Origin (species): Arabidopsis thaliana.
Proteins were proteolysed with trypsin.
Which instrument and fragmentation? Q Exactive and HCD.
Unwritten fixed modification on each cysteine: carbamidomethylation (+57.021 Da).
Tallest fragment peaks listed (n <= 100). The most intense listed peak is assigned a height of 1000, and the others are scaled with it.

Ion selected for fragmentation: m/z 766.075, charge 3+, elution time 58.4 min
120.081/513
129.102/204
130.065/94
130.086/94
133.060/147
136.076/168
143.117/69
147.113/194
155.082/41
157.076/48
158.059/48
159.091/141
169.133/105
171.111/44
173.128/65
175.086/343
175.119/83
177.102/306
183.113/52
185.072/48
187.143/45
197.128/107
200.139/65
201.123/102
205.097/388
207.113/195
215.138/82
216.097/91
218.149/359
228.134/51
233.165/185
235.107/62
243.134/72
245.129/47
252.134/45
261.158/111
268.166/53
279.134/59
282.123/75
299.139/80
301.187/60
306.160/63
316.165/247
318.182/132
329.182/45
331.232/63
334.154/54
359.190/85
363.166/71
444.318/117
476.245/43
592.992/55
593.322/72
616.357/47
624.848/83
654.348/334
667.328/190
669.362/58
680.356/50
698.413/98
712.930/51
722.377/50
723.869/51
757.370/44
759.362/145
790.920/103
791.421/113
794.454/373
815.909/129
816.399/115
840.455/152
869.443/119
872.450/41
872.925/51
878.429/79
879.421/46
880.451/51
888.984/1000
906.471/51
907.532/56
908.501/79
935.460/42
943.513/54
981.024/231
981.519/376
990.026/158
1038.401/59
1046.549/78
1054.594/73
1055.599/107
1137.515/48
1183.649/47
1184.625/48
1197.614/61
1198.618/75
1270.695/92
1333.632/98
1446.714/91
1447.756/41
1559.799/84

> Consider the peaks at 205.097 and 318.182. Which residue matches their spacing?
Observed 113.085, residue mass 113.084, matched to leucine or isoleucine (L/I).

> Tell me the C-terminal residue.
Lysine (K).

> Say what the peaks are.
y1 +K = 147.11, y2 +A = 218.15, y3 +I = 331.23, y4 +L = 444.32, y6 +GD = 616.36, y14++ = 790.92, y15++ +V = 840.46, y16++ +P = 888.98, y17++ +W(+15.99) = 990.03, y18++ +I = 1046.55, b2 +GF = 205.10, b3 +I = 318.18, b15++ = 869.44, y1-H2O = 129.10, y1-NH3 = 130.09, y2-H2O = 200.14, y2-NH3 = 201.12, y17-H2O++ = 981.02, y17-NH3++ = 981.52, a2 = 177.10, VA-CO internal = 143.12, PV-CO internal = 169.13, VA internal = 171.11, PV internal = 197.13, AY-CO internal = 207.11, LN internal = 228.13, FI-CO internal = 233.17, AY internal = 235.11, FI internal = 261.16, PVA internal = 268.17, IW(+15.99) internal = 316.17, imm(F) = 120.08, imm(Y) = 136.08, imm(W) = 159.09, y14++ iso1 = 791.42

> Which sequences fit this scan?
GFIW(+15.99)PVAAYREFLNGDLIAK (90%)

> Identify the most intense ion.
The ion y16++ accounts for m/z 888.984: the last 16 residues (PVAAYREFLNGDLIAK), charge 2+.

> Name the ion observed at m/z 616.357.
m/z 616.357 is y6: the last 6 residues (GDLIAK), charge 1+.